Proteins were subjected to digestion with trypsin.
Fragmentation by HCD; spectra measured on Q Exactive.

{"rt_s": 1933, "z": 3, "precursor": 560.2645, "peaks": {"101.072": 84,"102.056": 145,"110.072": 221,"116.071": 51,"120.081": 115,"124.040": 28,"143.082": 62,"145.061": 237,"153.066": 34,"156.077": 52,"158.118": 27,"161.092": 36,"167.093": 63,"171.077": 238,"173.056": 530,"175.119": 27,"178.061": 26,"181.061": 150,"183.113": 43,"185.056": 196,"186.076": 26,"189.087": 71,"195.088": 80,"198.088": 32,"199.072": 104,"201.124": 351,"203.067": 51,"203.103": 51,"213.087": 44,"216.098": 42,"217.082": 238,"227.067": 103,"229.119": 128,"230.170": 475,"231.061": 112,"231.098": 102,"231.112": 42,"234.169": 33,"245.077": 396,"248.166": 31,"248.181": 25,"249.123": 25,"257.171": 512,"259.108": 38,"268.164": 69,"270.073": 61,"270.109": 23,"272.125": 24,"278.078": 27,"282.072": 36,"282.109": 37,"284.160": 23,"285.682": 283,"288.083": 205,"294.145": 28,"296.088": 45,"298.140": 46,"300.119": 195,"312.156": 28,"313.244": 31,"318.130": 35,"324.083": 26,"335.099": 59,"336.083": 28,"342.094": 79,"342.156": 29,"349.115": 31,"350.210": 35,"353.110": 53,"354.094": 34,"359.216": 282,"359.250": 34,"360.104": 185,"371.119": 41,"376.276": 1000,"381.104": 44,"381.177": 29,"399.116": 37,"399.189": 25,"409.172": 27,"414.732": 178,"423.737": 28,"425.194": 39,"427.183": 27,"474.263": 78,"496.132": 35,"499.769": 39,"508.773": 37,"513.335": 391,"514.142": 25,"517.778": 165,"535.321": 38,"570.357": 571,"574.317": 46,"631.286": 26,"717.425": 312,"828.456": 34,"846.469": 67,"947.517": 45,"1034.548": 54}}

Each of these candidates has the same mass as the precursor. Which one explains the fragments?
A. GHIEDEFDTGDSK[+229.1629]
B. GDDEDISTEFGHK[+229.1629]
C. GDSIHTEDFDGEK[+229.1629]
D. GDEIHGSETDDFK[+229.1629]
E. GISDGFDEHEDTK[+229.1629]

GDDEDISTEFGHK[+229.1629], option B. Matched b and y ions stand at 2 for A, 16 for B, 2 for C, 2 for D and 1 for E.

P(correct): 0.99
Ion assignments:
376.28	y1
513.34	y2
257.17	y2²⁺
570.36	y3
285.68	y3²⁺
717.43	y4
359.22	y4²⁺
846.47	y5
423.74	y5²⁺
947.52	y6
474.26	y6²⁺
1034.55	y7
517.78	y7²⁺
574.32	y8²⁺
173.06	b2
288.08	b3
359.25	y1-NH3
828.46	y5-H2O
414.73	y5-H2O²⁺
508.77	y7-H2O²⁺
270.07	b3-H2O
399.12	b4-H2O
514.14	b5-H2O
145.06	a2
161.09	int(ST-CO)
167.09	int(GH-CO)
171.08	int(ST-H2O)
183.11	int(IS-H2O)
189.09	int(ST)
195.09	int(GH)
201.12	int(IS)
203.07	int(DD-CO)
203.10	int(TE-CO)
213.09	int(TE-H2O)
217.08	int(DE-CO)
227.07	int(DE-H2O)
229.12	int(DI)
231.06	int(DD)
231.10	int(TE)
245.08	int(DE)
300.12	int(STE-H2O)
318.13	int(STE)
342.09	int(DDE-H2O)
342.16	int(FGH)
360.10	int(DDE)
102.06	immonium E
110.07	immonium H
120.08	immonium F
230.17	cleaved tag